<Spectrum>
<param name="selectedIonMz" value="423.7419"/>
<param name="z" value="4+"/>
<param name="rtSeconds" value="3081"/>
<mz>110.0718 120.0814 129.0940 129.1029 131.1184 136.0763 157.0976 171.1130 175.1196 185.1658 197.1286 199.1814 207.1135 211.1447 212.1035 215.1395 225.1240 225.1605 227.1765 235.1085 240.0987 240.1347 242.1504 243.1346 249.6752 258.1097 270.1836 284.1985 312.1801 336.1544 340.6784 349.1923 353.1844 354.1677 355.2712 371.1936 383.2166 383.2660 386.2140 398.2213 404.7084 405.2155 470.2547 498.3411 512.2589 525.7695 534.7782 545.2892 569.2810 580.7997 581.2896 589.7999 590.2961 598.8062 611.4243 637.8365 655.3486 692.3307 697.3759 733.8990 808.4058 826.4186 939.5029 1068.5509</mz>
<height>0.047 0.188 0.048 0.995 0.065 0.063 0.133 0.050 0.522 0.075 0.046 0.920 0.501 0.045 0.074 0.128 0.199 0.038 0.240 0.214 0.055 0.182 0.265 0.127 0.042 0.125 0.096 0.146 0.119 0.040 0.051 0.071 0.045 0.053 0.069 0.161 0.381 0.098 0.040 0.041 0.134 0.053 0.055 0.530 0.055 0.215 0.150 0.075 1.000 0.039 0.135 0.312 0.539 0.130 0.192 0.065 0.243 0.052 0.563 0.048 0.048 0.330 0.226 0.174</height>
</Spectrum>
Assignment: LLGVIQELEKGEAHR
Chance of being right: 99%
PTMs: none
Error: +1.1 ppm
Bond coverage: 13 of 14
Taxon: Homo sapiens
Neutral mass: 1690.938 Da
Interpreted peaks:
  110.0718 immonium H
  129.1029 int GV-CO
  157.0976 int GV
  171.1130 int LG
  175.1196 y1
  199.1814 a2
  215.1395 int EL-CO
  225.1240 int EL-H2O
  227.1765 b2
  240.0987 int QE-H2O
  242.1504 int IQ
  243.1346 int EL
  258.1097 int QE
  270.1836 int LGV
  284.1985 b3
  312.1801 y2
  340.6784 y6-NH3^2
  349.1923 y6^2
  353.1844 int IQE-H2O
  355.2712 a4
  371.1936 int IQE
  383.2166 y3
  383.2660 b4
  404.7084 y7-H2O^2
  470.2547 y8^2
  512.2589 y4
  525.7695 y9-H2O^2
  534.7782 y9^2
  569.2810 y5
  589.7999 y10-H2O^2
  590.2961 y10-NH3^2
  598.8062 y10^2
  655.3486 y11^2
  697.3759 y6
  808.4058 y7-H2O
  826.4186 y7
  939.5029 y8
  1068.5509 y9

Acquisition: The specimen is from Homo sapiens. Fragmentation was carried out by HCD.